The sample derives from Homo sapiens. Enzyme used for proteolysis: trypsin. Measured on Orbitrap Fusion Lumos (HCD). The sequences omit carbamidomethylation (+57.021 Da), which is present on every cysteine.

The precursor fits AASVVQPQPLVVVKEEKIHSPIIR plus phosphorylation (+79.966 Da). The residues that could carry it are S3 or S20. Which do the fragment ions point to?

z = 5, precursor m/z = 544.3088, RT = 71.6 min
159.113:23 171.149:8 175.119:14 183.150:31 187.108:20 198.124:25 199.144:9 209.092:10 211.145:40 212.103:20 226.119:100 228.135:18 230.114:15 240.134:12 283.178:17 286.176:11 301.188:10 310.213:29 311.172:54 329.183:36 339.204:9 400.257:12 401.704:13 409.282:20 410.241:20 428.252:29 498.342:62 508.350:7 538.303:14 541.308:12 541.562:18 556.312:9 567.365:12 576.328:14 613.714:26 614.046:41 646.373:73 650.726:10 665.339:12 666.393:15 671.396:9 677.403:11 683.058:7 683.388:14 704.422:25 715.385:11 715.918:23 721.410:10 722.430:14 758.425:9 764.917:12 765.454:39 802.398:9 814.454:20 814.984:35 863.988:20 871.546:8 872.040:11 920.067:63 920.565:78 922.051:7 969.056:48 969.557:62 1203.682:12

Ion(s) b_4 at 329.183, y_16+++ at 646.373 and y_16++ at 969.056: match for S20, no match for S3. It sits on S20: AASVVQPQPLVVVKEEKIHS[Phospho]PIIR.

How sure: firm
Labelled peaks: y_1 175.12 | y_4 498.34 | y_5 665.34 | y_6 802.40 | y_6++ 401.70 | y_11++ 715.39 | y_12++ 764.92 | y_13++ 814.45 | y_14++ 863.99 | y_14+++ 576.33 | y_16++ 969.06 | y_16+++ 646.37 | y_18+++ 721.41 | b_3 230.11 | b_4 329.18 | b_5 428.25 | b_6 556.31 | y_5-H3PO4 567.37 | y_6-H3PO4 704.42 | y_10-H3PO4 1203.68 | y_11-H3PO4++ 666.39 | y_15-H3PO4++ 871.55 | y_16-H3PO4++ 920.07 | b_3-H2O 212.10 | b_4-H2O 311.17 | b_5-H2O 410.24 | b_6-H2O 538.30 | a_4 301.19 | a_5 400.26 | int(SV-CO) 159.11 | int(VV-CO) 171.15 | int(PL-CO) 183.15 | int(SV) 187.11 | int(QP-CO) 198.12 | int(VV) 199.14 | int(PL) 211.15 | int(QP) 226.12 | int(VQ) 228.14 | int(SVV) 286.18 | int(PLV) 310.21 | int(QPL) 339.20 | int(PLVV) 409.28 | int(PLVVV) 508.35 | y_15-H3PO4++ iso1 872.04 | y_16-H3PO4++ iso1 920.57 | y_16++ iso1 969.56